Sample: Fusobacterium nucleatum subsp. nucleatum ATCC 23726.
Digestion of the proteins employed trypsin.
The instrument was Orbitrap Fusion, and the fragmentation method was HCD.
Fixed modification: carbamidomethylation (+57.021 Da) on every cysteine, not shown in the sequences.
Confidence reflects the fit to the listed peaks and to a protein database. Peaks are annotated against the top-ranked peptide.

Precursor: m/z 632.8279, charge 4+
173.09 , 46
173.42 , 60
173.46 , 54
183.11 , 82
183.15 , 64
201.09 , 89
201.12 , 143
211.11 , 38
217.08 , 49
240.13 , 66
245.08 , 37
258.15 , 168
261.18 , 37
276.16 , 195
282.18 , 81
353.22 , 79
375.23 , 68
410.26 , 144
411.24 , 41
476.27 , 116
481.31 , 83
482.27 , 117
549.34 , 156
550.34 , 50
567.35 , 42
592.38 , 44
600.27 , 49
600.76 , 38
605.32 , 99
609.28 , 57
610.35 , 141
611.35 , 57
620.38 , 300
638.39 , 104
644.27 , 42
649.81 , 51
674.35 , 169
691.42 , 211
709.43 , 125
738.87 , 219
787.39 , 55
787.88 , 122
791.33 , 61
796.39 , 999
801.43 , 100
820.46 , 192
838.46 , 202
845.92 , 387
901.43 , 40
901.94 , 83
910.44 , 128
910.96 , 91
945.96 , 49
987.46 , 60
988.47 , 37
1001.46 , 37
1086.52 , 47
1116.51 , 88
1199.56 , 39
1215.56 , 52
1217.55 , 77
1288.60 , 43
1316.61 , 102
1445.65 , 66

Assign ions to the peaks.
276.16 (y2) | 375.23 (y3) | 476.27 (y4) | 605.32 (y5) | 801.43 (y7) | 674.35 (y11 2+) | 738.87 (y12 2+) | 796.39 (y13 2+) | 845.92 (y14 2+) | 910.44 (y15 2+) | 945.96 (y16 2+) | 567.35 (b5) | 638.39 (b6) | 709.43 (b7) | 838.46 (b8) | 258.15 (y2-H2O) | 787.88 (y13-NH3 2+) | 901.43 (y15-H2O 2+) | 211.11 (b2-H2O) | 549.34 (b5-H2O) | 620.38 (b6-H2O) | 691.42 (b7-H2O) | 820.46 (b8-H2O) | 201.12 (a2) | 173.09 (AE-CO internal) | 201.09 (AE internal) | 217.08 (DE-CO internal) | 245.08 (DE internal) | 282.18 (PIA internal) | 353.22 (PIAA internal) | 901.94 (y15-H2O 2+ iso1)

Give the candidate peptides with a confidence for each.
EVKPIAAEVDENERFPVETVEK (prob. 0.99)

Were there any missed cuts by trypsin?
Number missed: 1, directly after R14.

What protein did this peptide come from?
Acyl-CoA dehydrogenase, C-terminal domain protein (bcd2, D5RDU9), residues 23 to 44.